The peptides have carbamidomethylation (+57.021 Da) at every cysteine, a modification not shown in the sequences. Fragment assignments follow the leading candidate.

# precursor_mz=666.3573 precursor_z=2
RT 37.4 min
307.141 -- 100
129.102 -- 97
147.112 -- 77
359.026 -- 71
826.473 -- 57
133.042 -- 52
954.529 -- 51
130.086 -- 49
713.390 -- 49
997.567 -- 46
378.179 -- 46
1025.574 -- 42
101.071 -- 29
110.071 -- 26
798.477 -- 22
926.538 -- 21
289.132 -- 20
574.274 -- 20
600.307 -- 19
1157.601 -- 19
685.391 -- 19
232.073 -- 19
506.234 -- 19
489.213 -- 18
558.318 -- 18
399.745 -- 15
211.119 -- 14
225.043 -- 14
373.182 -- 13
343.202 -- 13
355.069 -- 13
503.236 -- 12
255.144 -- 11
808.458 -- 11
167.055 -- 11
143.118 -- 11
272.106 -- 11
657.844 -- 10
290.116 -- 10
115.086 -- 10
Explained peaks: y2+ 307.141, y1-H2O+ 129.102, y1+ 147.112, b7+ 826.473, C(cam) immonium 133.042, b8+ 954.529, y1-NH3+ 130.086, b6+ 713.390, a9+ 997.567, y3+ 378.179, b9+ 1025.574, Q immonium 101.071, a7+ 798.477, a8+ 926.538, y2-H2O+ 289.132, b5+ 600.307, a6+ 685.391, internal AC 232.073, y4+ 506.234, y4-NH3+ 489.213, y9++ 558.318, b3+ 373.182, b7-H2O+ 808.458, precursor-NH3++ 657.844, y2-NH3+ 290.116
Call: TDRLNLLQACK [near certain, 99%]
PTMs: only the fixed ones
Theoretical neutral mass: 1330.7027 Da
Share of listed intensity explained: 77%
From protein: DUF1015 domain-containing protein (NITMOv2_3738, A0A0K2GH05)
Protein positions: 140-150
Organism: Nitrospira moscoviensis
Neutral mass: 1330.700 Da
Order not shown by the fragments: T1-D2, L4-N5

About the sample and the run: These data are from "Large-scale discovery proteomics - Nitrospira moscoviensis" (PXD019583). Sample from Nitrospira moscoviensis. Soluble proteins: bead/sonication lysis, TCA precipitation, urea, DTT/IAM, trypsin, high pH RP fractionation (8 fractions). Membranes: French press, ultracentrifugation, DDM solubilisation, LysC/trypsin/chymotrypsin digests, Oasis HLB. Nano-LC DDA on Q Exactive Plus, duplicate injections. Digestion was done with trypsin.